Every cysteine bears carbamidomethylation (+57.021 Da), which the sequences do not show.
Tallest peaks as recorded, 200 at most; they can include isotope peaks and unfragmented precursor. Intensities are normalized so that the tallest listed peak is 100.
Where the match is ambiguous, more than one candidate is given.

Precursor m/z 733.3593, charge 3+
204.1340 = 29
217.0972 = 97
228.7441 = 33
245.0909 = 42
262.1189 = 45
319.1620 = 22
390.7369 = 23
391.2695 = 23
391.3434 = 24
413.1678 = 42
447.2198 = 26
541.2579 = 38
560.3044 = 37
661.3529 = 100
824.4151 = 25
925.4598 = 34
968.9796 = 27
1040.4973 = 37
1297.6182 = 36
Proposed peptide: FNPADEKVASVDTYTLQDGK
P(correct): 0.99
Competing matches: none
Modified residues: none
Formula: C96H148N24O35
Monoisotopic mass: 2197.0539 Da
Precursor mass error: +1.0 ppm
Matched intensity: 73%
Cleavages seen: 10 of 19
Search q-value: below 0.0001
Protein match: Beta-barrel assembly machine (BAM) protein BamE (bamE, A0A0H3C826)
Species: Caulobacter vibrioides
Residues whose order the peaks leave open: F1-N2, P3-V8, A9-V11, G19-K20
Explained peaks: y2 at 204.1340, y3 at 319.1620, y4 at 447.2198, y5 at 560.3044, y6 at 661.3529, y7 at 824.4151, y8 at 925.4598, y9 at 1040.4973, y12 at 1297.6182, y18++ at 968.9796, b2 at 262.1189, b2-NH3 at 245.0909, int. PADE at 413.1678, int. PADEK at 541.2579

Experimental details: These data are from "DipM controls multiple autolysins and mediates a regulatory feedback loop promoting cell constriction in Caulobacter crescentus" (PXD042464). Sample source (organism): Caulobacter vibrioides. Experimental condition: strain: NA1000 derivative; material: cells; extract: anti-FLAG co-immunoprecipitation after formaldehyde crosslinking. Enzymatic digestion was performed using trypsin. Instrument: Q Exactive Plus; fragmentation: HCD.